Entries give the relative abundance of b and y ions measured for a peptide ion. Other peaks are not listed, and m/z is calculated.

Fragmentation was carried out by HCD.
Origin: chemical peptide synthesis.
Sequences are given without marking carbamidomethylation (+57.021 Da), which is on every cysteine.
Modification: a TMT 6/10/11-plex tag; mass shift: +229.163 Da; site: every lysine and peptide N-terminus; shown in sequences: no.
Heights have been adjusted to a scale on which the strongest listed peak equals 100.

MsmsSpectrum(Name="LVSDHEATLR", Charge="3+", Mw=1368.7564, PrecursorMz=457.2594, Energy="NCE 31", masses=[175.119, 288.203, 343.254, 363.698, 389.251, 391.224, 421.212, 442.323, 455.745, 460.288, 464.728, 491.264, 514.262, 529.355, 541.788, 589.330, 598.330, 644.382, 726.389, 781.441, 841.416, 928.448, 1027.517], heights=[12, 2, 9, 15, 8, 22, 1, 6, 15, 50, 2, 6, 3, 7, 3, 55, 2, 100, 6, 3, 1, 4, 2], ion=["y1+", "y2+", "b1+", "y6++", "y3+", "b5++", "y7++", "b2+", "b6++", "y4+", "y8++", "b7++", "y9++", "b3+", "b8++", "y5+", "b9++", "b4+", "y6+", "b5+", "y7+", "y8+", "y9+"])

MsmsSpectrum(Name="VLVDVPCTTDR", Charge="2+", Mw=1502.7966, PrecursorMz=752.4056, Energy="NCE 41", masses=[175.119, 290.146, 329.239, 391.194, 442.323, 492.241, 541.391, 652.272, 656.418, 749.325, 755.486, 848.393, 963.420, 1012.570, 1062.488, 1175.573, 1329.692], heights=[71, 6, 57, 6, 34, 6, 13, 3, 100, 22, 21, 61, 7, 1, 6, 9, 2], ion=["y1+", "y2+", "b1+", "y3+", "b2+", "y4+", "b3+", "y5+", "b4+", "y6+", "b5+", "y7+", "y8+", "b7+", "y9+", "y10+", "b10+"])

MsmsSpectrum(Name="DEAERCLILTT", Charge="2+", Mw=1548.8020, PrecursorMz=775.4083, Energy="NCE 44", masses=[120.066, 221.113, 345.197, 415.714, 474.240, 495.729, 545.277, 552.271, 608.813, 665.355, 674.319, 715.879, 830.421, 876.497, 990.451, 1076.577, 1103.535, 1205.620, 1216.619], heights=[19, 26, 86, 100, 74, 61, 74, 50, 36, 10, 65, 2, 9, 8, 4, 12, 6, 11, 5], ion=["y1+", "y2+", "b1+", "b5++", "b2+", "b6++", "b3+", "b7++", "b8++", "b9++", "b4+", "b10++", "b5+", "y7+", "b6+", "y9+", "b7+", "y10+", "b8+"])

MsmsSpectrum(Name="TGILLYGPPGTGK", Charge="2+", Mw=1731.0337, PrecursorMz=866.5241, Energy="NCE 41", masses=[331.218, 376.276, 388.239, 393.240, 433.297, 501.323, 534.345, 591.366, 614.407, 688.419, 727.492, 785.472, 842.493, 890.555, 947.576, 1005.557, 1118.641, 1231.725], heights=[21, 34, 64, 3, 24, 100, 10, 11, 90, 43, 38, 44, 32, 10, 10, 10, 4, 2], ion=["b1+", "y1+", "b2+", "y6++", "y2+", "b3+", "y3+", "y4+", "b4+", "y5+", "b5+", "y6+", "y7+", "b6+", "b7+", "y8+", "y9+", "y10+"])

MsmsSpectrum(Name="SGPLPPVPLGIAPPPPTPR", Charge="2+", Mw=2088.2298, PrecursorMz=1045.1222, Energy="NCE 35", masses=[175.119, 272.172, 317.202, 373.219, 374.224, 470.272, 471.276, 567.325, 584.361, 606.859, 664.378, 681.413, 753.446, 761.430, 778.466, 832.468, 877.534, 945.552, 1002.573, 1087.671, 1115.657, 1144.693, 1212.710, 1257.777, 1311.778, 1328.814, 1408.831, 1425.867, 1505.884, 1618.968, 1619.972, 1716.021, 1717.025, 1773.042, 1915.125], heights=[2, 4, 18, 2, 24, 3, 13, 7, 92, 1, 10, 10, 29, 41, 2, 12, 30, 3, 9, 3, 3, 6, 64, 7, 6, 13, 29, 1, 100, 3, 2, 7, 5, 9, 1], ion=["y1+", "y2+", "b1+", "y3+", "b2+", "y4+", "b3+", "y5+", "b4+", "y12++", "y6+", "b5+", "y15++", "y7+", "b6+", "y8+", "b7+", "y9+", "y10+", "b9+", "y11+", "b10+", "y12+", "b11+", "y13+", "b12+", "y14+", "b13+", "y15+", "y16+", "b15+", "y17+", "b16+", "y18+", "b18+"])

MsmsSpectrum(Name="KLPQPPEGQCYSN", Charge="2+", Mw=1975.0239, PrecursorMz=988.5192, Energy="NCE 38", masses=[133.061, 220.093, 383.156, 543.187, 560.368, 587.428, 624.889, 653.400, 700.512, 717.429, 925.624, 954.362, 1051.415, 1248.772, 1305.793, 1433.852], heights=[4, 7, 2, 3, 1, 100, 15, 13, 66, 13, 73, 4, 25, 2, 2, 1], ion=["y1+", "y2+", "y3+", "y4+", "b6++", "b1+", "b7++", "b8++", "b2+", "b9++", "b4+", "y8+", "y9+", "b7+", "b8+", "b9+"])

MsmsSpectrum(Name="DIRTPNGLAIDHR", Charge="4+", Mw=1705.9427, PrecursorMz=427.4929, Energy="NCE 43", masses=[156.593, 175.119, 214.106, 270.648, 307.695, 312.178, 345.197, 358.219, 427.205, 458.281, 463.766, 492.277, 540.289, 548.819, 584.338, 611.326, 698.393, 983.547], heights=[4, 48, 2, 1, 14, 100, 24, 17, 12, 5, 18, 41, 5, 9, 2, 8, 14, 2], ion=["y2++", "y1+", "y3++", "y4++", "b3++", "y2+", "b1+", "b4++", "y3+", "b2+", "b6++", "b7++", "y4+", "b8++", "b9++", "y5+", "b11++", "b7+"])

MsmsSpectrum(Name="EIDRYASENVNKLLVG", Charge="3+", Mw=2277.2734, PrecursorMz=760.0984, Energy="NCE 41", masses=[175.108, 359.213, 372.216, 472.297, 489.266, 532.782, 587.324, 597.304, 654.325, 703.859, 743.425, 758.534, 760.881, 846.486, 903.999, 939.510, 977.525, 996.052, 1052.594, 1193.600, 1307.643, 1520.754], heights=[17, 70, 48, 68, 7, 11, 100, 44, 70, 19, 7, 13, 52, 25, 30, 10, 7, 7, 11, 8, 15, 11], ion=["y2+", "b1+", "b4++", "b2+", "b6++", "b7++", "b3+", "b8++", "b9++", "b10++", "b4+", "y5+", "b11++", "y13++", "y14++", "b12++", "b6+", "b13++", "b14++", "b8+", "b9+", "b11+"])

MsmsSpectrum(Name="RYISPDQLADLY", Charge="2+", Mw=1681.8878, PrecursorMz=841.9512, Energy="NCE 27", masses=[182.081, 295.165, 481.269, 545.298, 601.840, 637.359, 662.419, 694.872, 722.372, 749.451, 751.414, 934.452, 961.530, 1089.589, 1202.673, 1273.710, 1388.737], heights=[1, 2, 11, 6, 8, 10, 3, 100, 2, 3, 32, 1, 9, 2, 2, 3, 4], ion=["y1+", "y2+", "b6++", "b7++", "b8++", "b9++", "b3+", "b10++", "y6+", "b4+", "b11++", "y8+", "b6+", "b7+", "b8+", "b9+", "b10+"])

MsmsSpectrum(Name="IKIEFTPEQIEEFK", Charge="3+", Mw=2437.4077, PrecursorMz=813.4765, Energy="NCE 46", masses=[343.254, 350.760, 376.276, 407.302, 471.823, 523.344, 545.357, 595.881, 644.407, 652.387, 700.512, 708.929, 772.958, 781.429, 813.596, 894.513, 942.639, 1022.572, 1089.707, 1151.615, 1190.755, 1248.667], heights=[37, 35, 57, 21, 100, 48, 29, 19, 3, 29, 39, 10, 3, 32, 15, 13, 38, 3, 13, 2, 6, 3], ion=["b1+", "b2++", "y1+", "b3++", "b4++", "y2+", "b5++", "b6++", "b7++", "y3+", "b2+", "b8++", "b9++", "y4+", "b3+", "y5+", "b4+", "y6+", "b5+", "y7+", "b6+", "y8+"])